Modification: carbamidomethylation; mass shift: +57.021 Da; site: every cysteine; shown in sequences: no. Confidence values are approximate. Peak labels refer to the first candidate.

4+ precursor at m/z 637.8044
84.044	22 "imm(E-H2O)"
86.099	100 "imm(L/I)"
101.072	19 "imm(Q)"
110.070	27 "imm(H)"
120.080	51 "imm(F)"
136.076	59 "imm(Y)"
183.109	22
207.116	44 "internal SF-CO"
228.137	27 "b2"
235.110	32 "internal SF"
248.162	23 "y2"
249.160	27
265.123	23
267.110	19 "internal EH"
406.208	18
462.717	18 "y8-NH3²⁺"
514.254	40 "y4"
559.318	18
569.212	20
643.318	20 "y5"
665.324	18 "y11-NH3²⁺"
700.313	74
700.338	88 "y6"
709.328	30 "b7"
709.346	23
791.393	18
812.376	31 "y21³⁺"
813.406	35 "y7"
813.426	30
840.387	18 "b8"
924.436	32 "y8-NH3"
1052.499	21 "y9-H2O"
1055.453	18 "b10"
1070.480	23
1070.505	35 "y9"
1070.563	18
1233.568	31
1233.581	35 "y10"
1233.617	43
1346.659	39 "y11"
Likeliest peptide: LNTAHGDMQSFLYEQIGEHETK
Confidence: almost certain
Modified residues: none
Formula: C110H166N30O38S
Calculated mass: 2547.1700 Da
Precursor error: +7.2 ppm
Intensity explained: 70%
Residues whose order the peaks leave open: T3-D7, Q9-S10, E14-Q15, H19-E20, T21-K22

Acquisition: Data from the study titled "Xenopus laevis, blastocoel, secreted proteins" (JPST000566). Species sampled: Xenopus laevis. The enzyme used for digestion was trypsin.